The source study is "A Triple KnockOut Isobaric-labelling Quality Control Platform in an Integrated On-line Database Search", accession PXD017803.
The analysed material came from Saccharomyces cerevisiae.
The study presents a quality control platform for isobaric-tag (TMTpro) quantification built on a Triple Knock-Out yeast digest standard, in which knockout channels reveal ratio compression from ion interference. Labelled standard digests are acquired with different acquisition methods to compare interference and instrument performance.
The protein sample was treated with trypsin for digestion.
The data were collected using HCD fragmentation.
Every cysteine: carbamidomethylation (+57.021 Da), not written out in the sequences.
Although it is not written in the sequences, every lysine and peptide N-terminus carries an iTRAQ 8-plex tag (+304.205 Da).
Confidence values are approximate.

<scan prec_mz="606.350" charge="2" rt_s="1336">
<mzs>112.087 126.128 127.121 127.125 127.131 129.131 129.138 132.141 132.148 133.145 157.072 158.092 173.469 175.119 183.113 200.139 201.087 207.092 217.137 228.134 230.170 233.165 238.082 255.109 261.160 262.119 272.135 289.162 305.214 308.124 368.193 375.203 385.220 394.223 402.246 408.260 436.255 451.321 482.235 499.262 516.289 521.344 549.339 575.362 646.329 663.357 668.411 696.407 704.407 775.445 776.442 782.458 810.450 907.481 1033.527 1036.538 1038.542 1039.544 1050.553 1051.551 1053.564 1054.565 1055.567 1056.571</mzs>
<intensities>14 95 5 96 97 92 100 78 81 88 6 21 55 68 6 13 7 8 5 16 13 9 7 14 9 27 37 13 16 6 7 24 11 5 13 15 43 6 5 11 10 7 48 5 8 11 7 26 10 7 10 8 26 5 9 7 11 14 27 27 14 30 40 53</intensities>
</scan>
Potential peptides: {"MLFNINR": "99%"}
Backbone bonds with an ion: 6 of 6; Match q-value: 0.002; Protein's organism: Saccharomyces cerevisiae; Observed mass: 1210.685 Da
Marked peaks: 112.087 = Imm-R-NH3, 158.092 = y1-NH3, 175.119 = y1, 272.135 = y2-NH3, 289.162 = y2, 305.214 = intact tag, 375.203 = int. LFN, 385.220 = y3-NH3, 402.246 = y3, 408.260 = a1, 436.255 = b1, 499.262 = y4-NH3, 516.289 = y4, 521.344 = a2, 549.339 = b2, 646.329 = y5-NH3, 663.357 = y5, 668.411 = a3, 696.407 = b3, 776.442 = y6, 782.458 = a4, 810.450 = b4